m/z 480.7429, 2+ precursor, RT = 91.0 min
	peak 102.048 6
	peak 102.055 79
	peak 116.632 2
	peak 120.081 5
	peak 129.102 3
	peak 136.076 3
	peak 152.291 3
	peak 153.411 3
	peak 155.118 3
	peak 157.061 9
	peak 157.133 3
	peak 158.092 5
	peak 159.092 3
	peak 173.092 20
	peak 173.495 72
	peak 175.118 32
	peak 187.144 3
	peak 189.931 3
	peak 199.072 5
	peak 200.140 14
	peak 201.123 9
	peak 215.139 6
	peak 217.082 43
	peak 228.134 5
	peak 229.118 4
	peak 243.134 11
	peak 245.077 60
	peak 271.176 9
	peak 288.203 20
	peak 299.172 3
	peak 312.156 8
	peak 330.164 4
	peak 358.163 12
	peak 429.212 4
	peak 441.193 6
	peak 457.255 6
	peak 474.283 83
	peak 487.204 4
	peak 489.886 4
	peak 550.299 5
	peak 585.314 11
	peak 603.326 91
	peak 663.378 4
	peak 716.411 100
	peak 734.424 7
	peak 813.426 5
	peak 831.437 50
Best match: [Formyl]-TDLEWLR
Est. probability: 80%
Next best: T[Formyl]DLEWLR (confidence 10%)
Precursor neutral mass: 959.471 Da
Marked peaks, taking the likeliest candidate: 175.118 [y1]; 288.203 [y2]; 474.283 [y3]; 603.326 [y4]; 716.411 [y5]; 831.437 [y6]; 245.077 [b2]; 358.163 [b3]; 487.204 [b4]; 158.092 [y1-NH3]; 271.176 [y2-NH3]; 457.255 [y3-NH3]; 585.314 [y4-H2O]; 813.426 [y6-H2O]; 102.055 [a1]; 217.082 [a2]; 330.164 [a3]; 201.123 [int DL-CO]; 215.139 [int LE-CO]; 229.118 [int DL]; 243.134 [int LE]; 429.212 [int LEW]; 159.092 [immonium W]

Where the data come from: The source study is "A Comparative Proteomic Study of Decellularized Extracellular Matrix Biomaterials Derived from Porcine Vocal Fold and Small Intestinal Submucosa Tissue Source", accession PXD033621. The material is from Sus scrofa. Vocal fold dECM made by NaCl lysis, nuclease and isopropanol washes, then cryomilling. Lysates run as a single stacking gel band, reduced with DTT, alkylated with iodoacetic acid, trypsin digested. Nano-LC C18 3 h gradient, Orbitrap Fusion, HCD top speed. Sample details: material: vocal fold; treatment: native (not decellularized). Enzyme used for proteolysis: trypsin. Note that the instrument was Orbitrap Fusion.